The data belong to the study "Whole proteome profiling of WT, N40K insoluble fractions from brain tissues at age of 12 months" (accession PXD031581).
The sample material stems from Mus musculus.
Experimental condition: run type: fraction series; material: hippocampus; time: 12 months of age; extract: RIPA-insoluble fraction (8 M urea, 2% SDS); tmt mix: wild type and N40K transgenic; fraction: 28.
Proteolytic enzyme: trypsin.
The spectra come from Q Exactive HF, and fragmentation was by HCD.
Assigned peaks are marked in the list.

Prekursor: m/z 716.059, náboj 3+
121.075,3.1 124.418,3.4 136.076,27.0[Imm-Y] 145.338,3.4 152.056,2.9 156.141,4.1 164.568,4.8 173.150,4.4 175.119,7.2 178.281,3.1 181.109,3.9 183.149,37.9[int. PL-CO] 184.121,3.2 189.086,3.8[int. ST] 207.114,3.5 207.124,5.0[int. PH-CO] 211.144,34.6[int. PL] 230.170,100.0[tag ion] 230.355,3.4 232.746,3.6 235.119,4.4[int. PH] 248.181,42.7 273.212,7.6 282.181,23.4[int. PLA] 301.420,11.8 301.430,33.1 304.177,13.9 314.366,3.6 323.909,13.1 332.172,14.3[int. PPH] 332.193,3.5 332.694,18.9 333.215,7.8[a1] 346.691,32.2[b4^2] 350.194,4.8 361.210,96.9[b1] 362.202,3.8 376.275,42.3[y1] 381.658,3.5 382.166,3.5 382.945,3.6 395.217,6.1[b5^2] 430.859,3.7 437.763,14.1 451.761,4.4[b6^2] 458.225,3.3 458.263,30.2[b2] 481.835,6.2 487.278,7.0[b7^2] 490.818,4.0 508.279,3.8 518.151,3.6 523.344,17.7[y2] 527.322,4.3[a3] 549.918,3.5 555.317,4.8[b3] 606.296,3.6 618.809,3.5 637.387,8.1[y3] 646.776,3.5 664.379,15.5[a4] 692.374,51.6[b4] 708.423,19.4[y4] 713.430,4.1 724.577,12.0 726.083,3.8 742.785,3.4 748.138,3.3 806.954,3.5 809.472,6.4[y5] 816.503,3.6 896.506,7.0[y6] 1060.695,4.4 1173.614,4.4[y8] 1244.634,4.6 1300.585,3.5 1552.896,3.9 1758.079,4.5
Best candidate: [TMT6plex]-MPPHPLAYNSTANFK[TMT6plex]
P(correct): 99%
Other possibilities: nothing close
PTMs: a TMT 6/10/11-plex tag on the N-terminus and a TMT 6/10/11-plex tag on K15
Chemical formula: C93[13C]8H154N22[15N]2O25S
Calculated mass: 2145.1447 Da
Cleavages seen: 13 of 14
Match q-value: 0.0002
Protein: Protein shisa-9 (Shisa9, Q9CZN4)
Position in protein: 355-369
Precursor neutral mass: 2145.155 Da
Residues whose order the peaks leave open: Y8-N9